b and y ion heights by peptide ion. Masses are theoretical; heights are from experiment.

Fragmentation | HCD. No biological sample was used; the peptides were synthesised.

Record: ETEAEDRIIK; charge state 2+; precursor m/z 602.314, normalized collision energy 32
147.113 100 y1
231.098 44 b2
260.197 38 y2
322.708 2 y5^2
360.140 16 b3
373.281 6 y3
387.229 3 y6^2
416.178 5 b7^2
422.748 28 y7^2
431.177 5 b4
472.720 5 b8^2
487.269 39 y8^2
529.382 45 y4
537.793 61 y9^2
560.220 1 b5
644.409 49 y5
675.247 2 b6
773.452 58 y6
831.348 20 b7
844.489 85 y7
944.432 28 b8
973.531 62 y8
1057.516 32 b9
1074.579 7 y9

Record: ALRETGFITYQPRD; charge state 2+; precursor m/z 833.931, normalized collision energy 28
185.128 12 b2
341.230 24 b3
387.199 47 y3
470.272 20 b4
515.257 14 y4
741.870 22 y12^2
767.412 100 b13^2
779.368 29 y6
888.494 24 b8
892.452 18 y7
989.541 12 b9
1096.542 29 y9
1152.605 12 b10
1197.590 33 y10
1280.663 47 b11
1326.632 16 y11

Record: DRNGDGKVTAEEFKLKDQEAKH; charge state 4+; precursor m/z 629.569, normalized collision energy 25
156.077 67 y1
421.709 17 b8^2
558.227 33 b5
653.350 50 y17^3
787.400 100 b21^3
837.428 33 y14^2

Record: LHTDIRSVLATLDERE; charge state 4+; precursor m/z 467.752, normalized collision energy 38
148.060 5 y1
251.150 74 b2
304.162 35 y2
331.161 2 y5^2
352.198 4 b3
368.709 3 b6^2
412.225 10 b7^2
433.204 84 y3
461.759 46 b8^2
467.225 12 b4
518.301 22 b9^2
548.231 100 y4
553.819 7 b10^2
661.315 24 y5
762.363 6 y6
922.510 8 b8
1035.595 3 b9
1106.632 3 b10

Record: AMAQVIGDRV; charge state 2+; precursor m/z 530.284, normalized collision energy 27
203.085 40 b2
274.122 13 b3
274.187 5 y2
280.164 2 y5^2
389.214 4 y3
393.727 6 y7^2
402.181 19 b4
429.246 9 y8^2
446.236 59 y4
471.745 2 b9^2
494.766 3 y9^2
501.249 21 b5
559.320 100 y5
614.333 6 b6
658.388 71 y6
786.447 30 y7
857.484 60 y8

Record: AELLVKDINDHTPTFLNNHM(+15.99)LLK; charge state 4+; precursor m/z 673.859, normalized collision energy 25
147.113 25 y1
201.087 50 b2
314.171 50 b3
623.834 100 y10^2
624.833 25 b11^2
641.996 50 y16^3
672.361 100 y11^2
675.357 75 b12^2
722.884 50 y12^2
723.037 50 y18^3
756.060 75 y19^3
774.407 25 b14^2
793.755 50 y20^3
831.449 50 y21^3
849.441 50 b22^3

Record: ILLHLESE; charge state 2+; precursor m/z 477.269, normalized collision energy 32
148.060 100 y1
227.175 33 b2
235.092 91 y2
340.259 2 b3
360.226 2 b6^2
477.219 7 y4
477.318 80 b4
590.402 30 b5
614.278 50 y5
719.445 31 b6
727.362 59 y6
806.477 12 b7
840.446 51 y7

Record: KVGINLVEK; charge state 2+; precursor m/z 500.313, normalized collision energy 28
147.113 21 y1
228.171 12 b2
276.155 20 y2
375.224 9 y3
488.308 4 y4
512.319 4 b5
602.351 11 y5
625.403 11 b6
715.435 4 y6
724.472 12 b7
772.456 100 y7
853.514 12 b8
871.525 58 y8

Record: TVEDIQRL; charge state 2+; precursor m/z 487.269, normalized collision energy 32
132.102 2 y1
201.123 23 b2
288.203 5 y2
330.166 1 b3
416.262 12 y3
529.346 25 y4
644.373 26 y5
773.415 100 y6
872.484 4 y7

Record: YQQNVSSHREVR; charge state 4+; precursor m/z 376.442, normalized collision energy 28
175.119 5 y1
274.187 4 y2
280.169 2 y4^2
290.823 2 y7^3
292.129 11 b2
348.699 7 y5^2
392.215 25 y6^2
403.230 2 y3
420.188 6 b3
435.731 100 y7^2
485.265 10 y8^2
534.231 10 b4
542.286 5 y9^2
633.299 1 b5

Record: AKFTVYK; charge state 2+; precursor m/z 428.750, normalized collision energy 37
147.113 50 y1
200.139 15 b2
310.176 100 y2
347.208 6 b3
393.231 2 y6^2
409.245 20 y3
510.292 19 y4
547.324 1 b5
657.361 37 y5
785.456 1 y6